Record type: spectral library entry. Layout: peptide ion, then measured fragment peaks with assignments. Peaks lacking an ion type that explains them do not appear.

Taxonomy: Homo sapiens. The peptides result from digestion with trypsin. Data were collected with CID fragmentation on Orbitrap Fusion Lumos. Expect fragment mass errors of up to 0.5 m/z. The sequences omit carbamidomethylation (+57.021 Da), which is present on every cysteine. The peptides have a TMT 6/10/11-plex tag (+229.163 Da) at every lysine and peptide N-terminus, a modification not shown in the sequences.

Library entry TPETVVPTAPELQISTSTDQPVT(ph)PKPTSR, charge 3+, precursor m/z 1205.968
    856.46 100 (b6)
    1332.35 87 (y22(2+))
    457.89 86 (y6(2+))
    1594.96 84 (y27(2+))
    914.46 81 (y6)
    915.54 45 (y6 M+1)
    661.48 43 (y10-H3PO4(2+))
    1125.66 38 (b9)
    857.38 33 (b6 M+1)
    1643.82 32 (y28(2+))
    757.27 29 (b5)
    1323.16 28 (y22-H2O(2+))
    1530.26 28 (y26(2+) or b25-H3PO4(2+))
    1194.48 25 (y8)
    460.21 25 (y4)
    597.33 22 (y9-H3PO4(2+))
    1193.53 20 (y9-H3PO4)
    646.59 20 (y9(2+))
    1126.69 16 (b9 M+1)
    1291.71 14 (y9)
    1430.48 13 (y24(2+))
    758.32 12 (b5 M+1)
    658.30 12 (b4)
    1351.83 12 (b23(2+) or b11)
    812.99 11 (y13-H3PO4(2+))
    1321.70 11 (y10-H3PO4)
    1479.84 10 (y25(2+))
    863.66 9 (y14-H3PO4(2+))
    1707.01 9 (b14 M+1)
    1292.67 9 (y9 M+1)
    1705.95 8 (b14)
    1464.76 7 (b12)
    557.30 7 (b3)
    1041.56 7 (b18(2+))
    997.58 7 (y7-H3PO4)
    1124.26 7 (y18-H2O(2+))
    963.79 7 (y16-H3PO4(2+))
    1054.42 7 (b8)
    1402.66 6 (y10-NH3)
    719.06 6 (y11-H3PO4(2+))
Certainty: very high

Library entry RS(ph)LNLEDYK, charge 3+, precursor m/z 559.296
    520.63 100 (b7-H3PO4(2+))
    539.52 80 (y2)
    511.79 60 (b6(2+))
    553.41 51 (b2)
    390.74 49 (b4(2+))
    654.33 42 (y3)
    447.28 34 (b5(2+))
    783.38 33 (y4)
    376.51 33 (y1)
    569.33 19 (b7(2+))
    503.09 14 (b6-H2O(2+))
    342.00 11 (b4-H3PO4(2+))
    228.14 10 (b2-H3PO4(2+))
    455.32 9 (b2-H3PO4)
    398.41 6 (b5-H3PO4(2+))
    601.94 3 (b8-H3PO4(2+))
Certainty: very high

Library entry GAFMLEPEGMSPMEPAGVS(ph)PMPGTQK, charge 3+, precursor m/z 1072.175
    739.98 100 (y12(2+))
    918.68 66 (y15(2+))
    1737.73 56 (b14 M+1)
    1736.76 54 (b14)
    759.31 54 (y5)
    691.09 52 (y12-H3PO4(2+) or y11(2+))
    878.33 45 (b6)
    1380.69 44 (y12-H3PO4)
    1379.62 41 (b11)
    1154.41 40 (y8)
    1292.54 29 (b10)
    1055.82 26 (y18(2+))
    1293.51 25 (b10 M+1)
    804.44 24 (y13(2+) or b13(2+))
    869.65 23 (y15-H3PO4(2+) or y14(2+))
    879.42 20 (b6 M+1)
    1169.36 20 (y20(2+))
    1381.82 20 (y12-H3PO4 M+1)
    961.75 19 (y16(2+))
    760.32 19 (y5 M+1)
    578.27 18 (y9-H3PO4(2+) or y8(2+))
    655.83 18 (y10(2+))
    1478.63 17 (y12)
    1179.91 16 (b21-H3PO4(2+))
    1479.74 14 (y12 M+1)
    987.42 13 (y7)
    913.20 12 (y16-H3PO4(2+))
    1007.00 11 (y18-H3PO4(2+))
    1228.95 10 (b21(2+))
    749.27 10 (b5)
    1233.86 9 (y21(2+))
    981.54 9 (b17(2+))
    1104.36 9 (b8)
    376.39 9 (y1)
    1120.60 8 (y19(2+))
    1904.63 8 (b16)
    890.36 8 (y6)
    1607.77 8 (y13 or b13)
    1310.56 8 (y10)
    1905.65 8 (b16 M+1)
    1136.42 7 (y8-H2O)
    607.03 7 (y10-H3PO4(2+))
    1361.64 6 (b11-H2O)
    494.34 6 (y7(2+))
    943.93 5 (b16-H2O(2+))
    504.29 5 (y2)
    1311.74 5 (y10 M+1)
    1212.50 5 (y10-H3PO4)
Certainty: very high

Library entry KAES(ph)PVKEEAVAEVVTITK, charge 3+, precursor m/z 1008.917
    1036.38 100 (y15(2+))
    856.42 51 (b4-H3PO4)
    1019.88 44 (b13-H3PO4(2+))
    1068.98 44 (b13(2+) or b14-H3PO4(2+))
    790.79 37 (y5)
    691.42 32 (y4)
    477.34 32 (y2)
    955.33 31 (b12-H3PO4(2+))
    919.37 30 (b10(2+) or b11-H3PO4(2+))
    870.20 28 (b10-H3PO4(2+))
    857.53 26 (b4-H3PO4 M+1)
    1168.07 23 (b15(2+))
    834.70 20 (b9-H3PO4(2+))
    1169.35 18 (b16-H3PO4(2+))
    889.50 17 (y6)
    590.41 14 (y3)
    770.11 14 (b8-H3PO4(2+))
    1089.52 14 (y8)
    883.59 13 (b9(2+))
    890.46 11 (y6 M+1)
    787.44 11 (b3)
    376.24 11 (y1)
    1225.95 11 (b17-H3PO4(2+))
    1018.61 10 (y7)
    938.16 10 (y13(2+))
    587.39 9 (b1)
    1276.54 9 (b18-H3PO4(2+))
    953.69 9 (b5-H3PO4)
    1388.79 8 (y11)
    705.40 7 (b7-H3PO4(2+))
    1316.48 7 (b18-H2O(2+))
    1184.42 6 (y17(2+))
    692.36 6 (y4 M+1)
    788.32 6 (b3 M+1)
    1110.84 6 (y16-H2O(2+))
Certainty: very high